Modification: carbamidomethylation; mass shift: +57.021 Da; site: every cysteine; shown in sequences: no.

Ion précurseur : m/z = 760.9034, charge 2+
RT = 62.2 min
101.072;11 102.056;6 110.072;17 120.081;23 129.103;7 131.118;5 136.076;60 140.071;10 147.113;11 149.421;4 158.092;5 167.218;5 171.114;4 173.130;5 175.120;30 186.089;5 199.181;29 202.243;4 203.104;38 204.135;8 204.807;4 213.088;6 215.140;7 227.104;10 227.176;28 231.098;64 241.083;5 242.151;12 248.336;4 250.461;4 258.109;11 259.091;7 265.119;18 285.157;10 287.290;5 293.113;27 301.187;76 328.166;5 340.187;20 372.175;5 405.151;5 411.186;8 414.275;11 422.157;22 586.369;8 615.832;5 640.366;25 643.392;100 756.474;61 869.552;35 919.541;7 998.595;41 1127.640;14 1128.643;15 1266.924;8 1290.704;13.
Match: TEYEELIGQVLAR [99%]
PTMs: none
Mass error: +2.6 ppm
Matched intensity: 67%
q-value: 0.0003
Neutral mass: 1519.792 Da
Residues whose order the peaks leave open: T1-E2, Q9-A12
Fragment ions:
y6	643.392
b2	231.098
y7	756.474
Imm-Y	136.076
y9	998.595
a2	203.104
y8	869.552
y1	175.120
LI-CO internal	199.181
LI internal	227.176
EY internal	293.113
EYE internal	422.157
EY-CO internal	265.119
y10 iso1	1128.643
y10	1127.640
y11	1290.704
Imm-Q	101.072
GQV internal	285.157
y5	586.369
EE internal	259.091
b2-H2O	213.088
Imm-E	102.056
EEL internal	372.175
EE-H2O internal	241.083
GQ internal	186.089
y1-NH3	158.092
IG internal	171.114

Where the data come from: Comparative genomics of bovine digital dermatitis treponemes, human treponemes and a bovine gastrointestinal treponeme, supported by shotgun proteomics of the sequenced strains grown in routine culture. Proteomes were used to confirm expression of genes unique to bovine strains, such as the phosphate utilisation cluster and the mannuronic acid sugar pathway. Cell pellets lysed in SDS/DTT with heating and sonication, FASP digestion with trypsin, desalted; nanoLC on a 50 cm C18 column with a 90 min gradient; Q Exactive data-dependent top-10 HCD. Sample conditions: organism: Treponema pedis; material: cell pellet. The proteins underwent trypsin digestion. The data come from Q Exactive.